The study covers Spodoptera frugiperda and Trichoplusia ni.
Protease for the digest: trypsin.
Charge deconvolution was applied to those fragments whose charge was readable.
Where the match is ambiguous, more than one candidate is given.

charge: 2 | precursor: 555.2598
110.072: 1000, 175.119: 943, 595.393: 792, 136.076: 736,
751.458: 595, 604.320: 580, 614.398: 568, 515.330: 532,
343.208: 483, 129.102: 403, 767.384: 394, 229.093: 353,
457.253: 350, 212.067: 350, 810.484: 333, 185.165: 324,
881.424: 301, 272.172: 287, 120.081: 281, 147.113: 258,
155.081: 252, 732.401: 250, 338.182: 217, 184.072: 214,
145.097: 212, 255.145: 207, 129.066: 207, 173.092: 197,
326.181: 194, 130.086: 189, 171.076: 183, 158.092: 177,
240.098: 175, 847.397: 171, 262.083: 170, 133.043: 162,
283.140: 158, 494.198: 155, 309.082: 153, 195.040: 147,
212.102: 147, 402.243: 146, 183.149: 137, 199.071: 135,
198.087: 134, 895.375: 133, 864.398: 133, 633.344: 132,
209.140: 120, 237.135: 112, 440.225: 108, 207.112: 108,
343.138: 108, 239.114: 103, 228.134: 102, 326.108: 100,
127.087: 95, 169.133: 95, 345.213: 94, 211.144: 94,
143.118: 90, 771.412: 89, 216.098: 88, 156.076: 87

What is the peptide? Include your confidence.
NNNYFNPAR
Confidence: confident

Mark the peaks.
y1 (175.12), y3 (343.21), y4 (457.25), y5 (604.32), y6 (767.38), y7 (881.42), b2 (229.09), b3 (343.14), y1-NH3 (158.09), y3-NH3 (326.18), y4-NH3 (440.23), y7-NH3 (864.40), b2-NH3 (212.07), b3-NH3 (326.11), int. NPA (283.14), immonium F (120.08), immonium Y (136.08)

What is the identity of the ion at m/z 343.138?
The peak at m/z 343.138 is assigned to b3, which represents the first 3 residues (NNN), charge 1+.

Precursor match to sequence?
The deviation from the calculated m/z of 555.2598 is 0.0 ppm.

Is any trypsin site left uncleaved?
None.

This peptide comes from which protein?
polynucleotide adenylyltransferase (LOC118277320, A0A9R0DFX8, Spodoptera frugiperda), residues 63 to 71 (other genes whose proteins hold it: 2).